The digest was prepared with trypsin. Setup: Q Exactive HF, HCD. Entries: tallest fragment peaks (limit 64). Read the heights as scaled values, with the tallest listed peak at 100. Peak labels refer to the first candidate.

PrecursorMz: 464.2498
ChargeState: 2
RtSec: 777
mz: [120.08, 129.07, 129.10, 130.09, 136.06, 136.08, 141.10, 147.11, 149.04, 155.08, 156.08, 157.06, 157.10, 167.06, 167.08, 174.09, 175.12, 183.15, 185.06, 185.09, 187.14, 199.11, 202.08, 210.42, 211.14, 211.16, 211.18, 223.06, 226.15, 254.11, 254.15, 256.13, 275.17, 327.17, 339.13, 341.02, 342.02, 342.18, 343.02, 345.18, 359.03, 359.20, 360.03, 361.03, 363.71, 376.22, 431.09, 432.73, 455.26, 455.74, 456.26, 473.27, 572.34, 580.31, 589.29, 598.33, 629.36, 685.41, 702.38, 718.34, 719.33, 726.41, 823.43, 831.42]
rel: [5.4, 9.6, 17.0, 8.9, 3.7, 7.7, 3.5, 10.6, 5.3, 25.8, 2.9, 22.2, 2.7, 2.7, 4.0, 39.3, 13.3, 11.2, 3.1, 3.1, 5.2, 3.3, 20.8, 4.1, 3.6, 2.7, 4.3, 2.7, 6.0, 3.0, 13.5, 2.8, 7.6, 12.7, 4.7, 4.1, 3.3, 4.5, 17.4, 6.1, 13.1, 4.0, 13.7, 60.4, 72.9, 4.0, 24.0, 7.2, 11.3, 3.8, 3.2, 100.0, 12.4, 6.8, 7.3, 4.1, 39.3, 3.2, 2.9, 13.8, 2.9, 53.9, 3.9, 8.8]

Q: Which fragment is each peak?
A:
y5 473.27
y8^2 363.71
y8 726.41
a2 174.09
y7 629.36
internal PG 155.08
b2 202.08
y1-H2O 129.10
internal PGV 254.15
internal PTGA 327.17
y6 572.34
y5-H2O 455.26
y1 147.11
internal GA 129.07
y1-NH3 130.09
y3 275.17
b4-NH3 339.13
internal SP-H2O 167.08
y4 376.22
precursor-NH3^2 455.74
internal PT 199.11
b2-NH3 185.06
internal SP 185.09
internal PTG 256.13
internal GV 157.10

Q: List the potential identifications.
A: NSPGVPTGAK, probability 99%

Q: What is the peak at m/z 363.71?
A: The peak at m/z 363.71 is the ion y8^2, which here means the last 8 residues (PGVPTGAK), charge 2+.